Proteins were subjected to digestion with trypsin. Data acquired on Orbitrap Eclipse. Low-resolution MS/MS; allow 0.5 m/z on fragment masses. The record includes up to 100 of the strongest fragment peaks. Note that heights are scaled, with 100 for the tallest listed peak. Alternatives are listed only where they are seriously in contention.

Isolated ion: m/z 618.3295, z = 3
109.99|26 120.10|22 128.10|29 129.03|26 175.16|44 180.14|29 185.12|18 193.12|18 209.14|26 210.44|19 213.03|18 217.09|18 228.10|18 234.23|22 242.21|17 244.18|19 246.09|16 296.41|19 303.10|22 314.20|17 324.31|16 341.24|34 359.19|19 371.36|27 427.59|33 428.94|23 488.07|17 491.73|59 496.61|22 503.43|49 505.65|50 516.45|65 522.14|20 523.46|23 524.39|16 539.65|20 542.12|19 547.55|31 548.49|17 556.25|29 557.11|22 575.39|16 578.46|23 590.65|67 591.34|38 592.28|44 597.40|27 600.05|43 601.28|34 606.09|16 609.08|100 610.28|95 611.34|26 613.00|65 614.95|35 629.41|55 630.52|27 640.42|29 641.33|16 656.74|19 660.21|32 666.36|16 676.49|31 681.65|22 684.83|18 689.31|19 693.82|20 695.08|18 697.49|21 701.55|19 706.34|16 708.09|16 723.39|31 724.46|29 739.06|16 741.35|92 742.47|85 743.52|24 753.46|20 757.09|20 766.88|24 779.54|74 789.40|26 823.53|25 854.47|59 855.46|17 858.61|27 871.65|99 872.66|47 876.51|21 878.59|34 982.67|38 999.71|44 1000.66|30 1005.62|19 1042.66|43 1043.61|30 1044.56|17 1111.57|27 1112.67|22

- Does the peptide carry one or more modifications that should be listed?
  No modification to report.

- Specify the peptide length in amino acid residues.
  Its length is 16 residues.

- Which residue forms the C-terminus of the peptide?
  Arginine, i.e. R.

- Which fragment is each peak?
  175.16 y1 +R; 303.10 y2 +K; 516.45 y4 +NV; 629.41 y5 +L; 871.65 y7 +EL; 999.71 y8 +Q; 701.55 y12(2+); 858.61 y15(2+) +AEN; 209.14 b2 +HA; 523.46 b5 +ENA; 741.35 b7 +SM; 371.36 b7(2+); 854.47 b8 +L; 427.59 b8(2+); 491.73 b9(2+) +Q; 1111.57 b10 +E; 556.25 b10(2+); 613.00 b11(2+) +L; 723.39 b7-H2O; 630.52 y5 M+1; 855.46 b8 M+1; 872.66 y7 M+1; 1000.66 y8 M+1

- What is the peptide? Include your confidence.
  HAENASMLQELLNVKR [0.99]

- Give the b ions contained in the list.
  b2, b5, b7, b8, b9, b10 and b11.

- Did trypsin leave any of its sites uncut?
  1, on the C-terminal side of K15.

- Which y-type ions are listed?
  y1, y2, y4, y5, y7, y8, y12 and y15.

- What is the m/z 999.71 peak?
  m/z 999.71: y8, the last 8 residues (QELLNVKR), charge 1+.